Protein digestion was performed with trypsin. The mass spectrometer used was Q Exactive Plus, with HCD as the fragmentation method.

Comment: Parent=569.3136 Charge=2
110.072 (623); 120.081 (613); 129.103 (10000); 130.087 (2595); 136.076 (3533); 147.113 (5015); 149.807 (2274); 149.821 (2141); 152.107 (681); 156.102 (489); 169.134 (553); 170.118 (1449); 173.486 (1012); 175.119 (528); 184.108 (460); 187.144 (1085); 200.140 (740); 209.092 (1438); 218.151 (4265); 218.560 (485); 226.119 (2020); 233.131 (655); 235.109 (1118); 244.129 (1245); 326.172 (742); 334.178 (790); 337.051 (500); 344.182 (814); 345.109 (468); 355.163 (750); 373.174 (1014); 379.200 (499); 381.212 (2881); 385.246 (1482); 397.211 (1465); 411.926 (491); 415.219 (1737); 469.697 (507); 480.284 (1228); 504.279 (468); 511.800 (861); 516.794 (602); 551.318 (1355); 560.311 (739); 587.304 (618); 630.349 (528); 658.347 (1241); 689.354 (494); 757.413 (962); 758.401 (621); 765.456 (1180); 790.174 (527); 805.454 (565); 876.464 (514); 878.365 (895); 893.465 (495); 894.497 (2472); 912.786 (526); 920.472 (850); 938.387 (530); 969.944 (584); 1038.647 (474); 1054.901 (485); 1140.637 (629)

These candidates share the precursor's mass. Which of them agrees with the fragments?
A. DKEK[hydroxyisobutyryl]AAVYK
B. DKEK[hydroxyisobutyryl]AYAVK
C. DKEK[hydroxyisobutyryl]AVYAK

C, sequence DKEK[hydroxyisobutyryl]AVYAK. For the b and y ions, the match counts are 10 for A, 10 for B and 14 for C.

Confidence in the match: highly likely, 90%
Interpreted peaks: y1+ 147.113 | y2+ 218.151 | y3+ 381.212 | y4+ 480.284 | y5+ 551.318 | y6+ 765.456 | y7+ 894.497 | y8++ 511.800 | b2+ 244.129 | b3+ 373.174 | b4+ 587.304 | b5+ 658.347 | b6+ 757.413 | b7+ 920.472 | y1-H2O+ 129.103 | y1-NH3+ 130.087 | y2-H2O+ 200.140 | b2-H2O+ 226.119 | b3-H2O+ 355.163 | a5+ 630.349 | p-H2O++ 560.311 | int(YA) 235.109 | int(EK[hydroxyisobutyryl]-H2O) 326.172 | int(AVY) 334.178 | int(EK[hydroxyisobutyryl]) 344.182 | int(K[hydroxyisobutyryl]AV) 385.246 | int(EK[hydroxyisobutyryl]A-H2O) 397.211 | int(EK[hydroxyisobutyryl]A) 415.219 | immonium Y 136.076